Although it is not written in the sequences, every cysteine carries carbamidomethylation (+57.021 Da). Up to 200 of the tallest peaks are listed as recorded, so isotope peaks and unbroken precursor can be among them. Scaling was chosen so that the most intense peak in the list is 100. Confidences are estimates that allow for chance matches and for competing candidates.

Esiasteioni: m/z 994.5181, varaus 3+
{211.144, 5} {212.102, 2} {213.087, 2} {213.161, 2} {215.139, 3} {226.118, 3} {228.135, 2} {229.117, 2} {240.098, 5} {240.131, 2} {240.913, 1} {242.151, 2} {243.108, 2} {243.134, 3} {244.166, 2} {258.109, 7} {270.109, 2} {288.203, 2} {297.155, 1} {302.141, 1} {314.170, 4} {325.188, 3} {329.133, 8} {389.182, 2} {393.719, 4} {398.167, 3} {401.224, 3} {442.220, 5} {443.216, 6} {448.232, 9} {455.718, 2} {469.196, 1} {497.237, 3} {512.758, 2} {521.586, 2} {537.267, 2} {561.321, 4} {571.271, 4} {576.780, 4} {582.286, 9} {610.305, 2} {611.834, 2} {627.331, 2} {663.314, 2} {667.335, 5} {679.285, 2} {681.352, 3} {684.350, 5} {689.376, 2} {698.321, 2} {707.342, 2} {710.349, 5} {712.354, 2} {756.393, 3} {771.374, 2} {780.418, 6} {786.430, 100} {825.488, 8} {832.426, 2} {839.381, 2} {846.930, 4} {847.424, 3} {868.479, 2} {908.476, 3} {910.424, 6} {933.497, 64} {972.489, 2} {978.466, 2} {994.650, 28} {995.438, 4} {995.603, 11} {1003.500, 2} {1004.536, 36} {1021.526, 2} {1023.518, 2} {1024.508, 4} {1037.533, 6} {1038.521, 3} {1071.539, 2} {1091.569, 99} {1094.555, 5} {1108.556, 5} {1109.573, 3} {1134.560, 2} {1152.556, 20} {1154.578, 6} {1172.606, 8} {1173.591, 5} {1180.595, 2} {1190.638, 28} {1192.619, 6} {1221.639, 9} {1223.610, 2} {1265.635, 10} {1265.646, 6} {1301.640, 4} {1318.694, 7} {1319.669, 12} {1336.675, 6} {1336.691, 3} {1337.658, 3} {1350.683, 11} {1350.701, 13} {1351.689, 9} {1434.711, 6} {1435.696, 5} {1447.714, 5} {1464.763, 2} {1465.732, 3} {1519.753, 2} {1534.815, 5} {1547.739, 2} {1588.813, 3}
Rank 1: VVPDGQALQEALELAEQVSAFPQLCLR
Estimated confidence: 0.99
Modifications: only the fixed ones
Formula: C131H213N35O42S
Mass error: -0.1 ppm
Intensity explained: 61%
From protein: Uncharacterized protein LOC449822 isoform 1 (zgc:101569, A0A8M1N2N9)
Measured neutral mass: 2980.532 Da
What each peak is:
213.087 → int PD
215.139 → int LE-CO
226.118 → int PQ
228.135 → int QV
240.098 → int QE-H2O
242.151 → int LQ
243.134 → int LE
258.109 → int QE
270.109 → int PDG
288.203 → y2
314.170 → int EAL
393.719 → y6++
398.167 → int PDGQ
443.216 → int EALE
448.232 → y3
561.321 → y4
582.286 → int PDGQAL
667.335 → b7
689.376 → y5
780.418 → b8
786.430 → y6
908.476 → b9
933.497 → y7
1004.536 → y8
1037.533 → b10
1091.569 → y9
1108.556 → b11
1172.606 → y10-H2O
1173.591 → y10-NH3
1190.638 → y10
1221.639 → b12
1318.694 → y11
1350.683 → b13
1351.689 → b13 13C
1447.714 → y12
1534.815 → b15

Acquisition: Sample species: Danio rerio. Sample conditions: material: regenerating mandible tissue. Digested with trypsin. MS/MS acquired on Q Exactive HF. Charge deconvolution was applied to those fragments whose charge was readable.